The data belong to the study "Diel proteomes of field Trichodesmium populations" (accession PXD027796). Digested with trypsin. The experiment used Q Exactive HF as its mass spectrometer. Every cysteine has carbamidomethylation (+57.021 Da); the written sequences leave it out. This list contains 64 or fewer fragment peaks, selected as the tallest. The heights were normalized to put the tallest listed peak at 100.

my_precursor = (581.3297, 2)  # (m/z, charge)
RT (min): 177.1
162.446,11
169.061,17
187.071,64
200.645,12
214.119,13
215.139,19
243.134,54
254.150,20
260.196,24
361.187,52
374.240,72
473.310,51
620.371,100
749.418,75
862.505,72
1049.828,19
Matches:
1) EGILEFVNIK: 99%
PTMs: none
Formula: C54H88N12O16
Theoretical neutral mass: 1160.6441 Da
Share of listed intensity explained: 91%
Bonds covered: 7 of 9
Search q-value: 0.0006
Fragment annotation:
169.061  b2-H2O
187.071  b2
214.119  internal-VN
215.139  internal-LE-CO
243.134  internal-LE
260.196  y2
361.187  internal-FVN
374.240  y3
473.310  y4
620.371  y5
749.418  y6
862.505  y7